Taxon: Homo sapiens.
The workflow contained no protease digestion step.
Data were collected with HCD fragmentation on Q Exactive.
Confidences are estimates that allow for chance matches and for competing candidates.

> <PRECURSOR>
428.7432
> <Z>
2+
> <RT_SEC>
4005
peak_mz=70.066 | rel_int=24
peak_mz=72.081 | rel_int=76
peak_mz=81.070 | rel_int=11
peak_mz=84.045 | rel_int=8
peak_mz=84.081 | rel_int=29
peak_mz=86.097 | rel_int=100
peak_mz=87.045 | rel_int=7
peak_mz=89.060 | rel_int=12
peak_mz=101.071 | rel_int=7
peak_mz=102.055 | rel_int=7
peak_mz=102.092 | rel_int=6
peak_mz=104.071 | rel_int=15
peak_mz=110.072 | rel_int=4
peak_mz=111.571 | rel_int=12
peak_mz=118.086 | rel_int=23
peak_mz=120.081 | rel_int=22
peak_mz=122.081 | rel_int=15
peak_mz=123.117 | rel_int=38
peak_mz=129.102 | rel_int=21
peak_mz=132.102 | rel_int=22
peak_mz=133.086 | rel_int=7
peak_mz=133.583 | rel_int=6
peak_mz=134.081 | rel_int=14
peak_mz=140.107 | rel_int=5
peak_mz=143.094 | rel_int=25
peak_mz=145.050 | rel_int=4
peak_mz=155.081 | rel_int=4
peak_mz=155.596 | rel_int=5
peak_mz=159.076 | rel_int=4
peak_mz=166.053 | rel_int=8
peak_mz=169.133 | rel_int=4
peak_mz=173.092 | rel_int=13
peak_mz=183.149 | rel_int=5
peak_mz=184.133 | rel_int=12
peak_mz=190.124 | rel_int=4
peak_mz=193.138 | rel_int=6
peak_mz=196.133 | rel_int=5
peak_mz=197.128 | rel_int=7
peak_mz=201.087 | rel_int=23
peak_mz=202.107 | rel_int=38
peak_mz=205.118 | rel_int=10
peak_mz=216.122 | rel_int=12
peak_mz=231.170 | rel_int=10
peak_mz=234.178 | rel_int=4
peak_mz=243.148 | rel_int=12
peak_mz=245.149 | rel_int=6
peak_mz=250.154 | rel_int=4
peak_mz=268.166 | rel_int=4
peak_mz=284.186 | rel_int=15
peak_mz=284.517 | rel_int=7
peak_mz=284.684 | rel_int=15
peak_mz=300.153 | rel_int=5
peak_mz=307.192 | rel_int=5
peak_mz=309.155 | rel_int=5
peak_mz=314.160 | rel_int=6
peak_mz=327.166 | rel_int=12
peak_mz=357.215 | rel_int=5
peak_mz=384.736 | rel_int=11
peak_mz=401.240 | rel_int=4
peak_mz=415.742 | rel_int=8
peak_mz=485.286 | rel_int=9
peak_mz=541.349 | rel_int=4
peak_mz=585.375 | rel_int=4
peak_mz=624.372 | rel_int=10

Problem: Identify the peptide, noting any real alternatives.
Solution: AEVGVPVSV (95%)

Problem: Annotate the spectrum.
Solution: 70.066 is immonium P, 72.081 is immonium V, 84.045 is immonium E-H2O, 102.055 is immonium E, 118.086 is y1, 173.092 is a2, 201.087 is b2, 205.118 is y2, 300.153 is b3, 401.240 is y4

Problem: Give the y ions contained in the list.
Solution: y1, y2 and y4.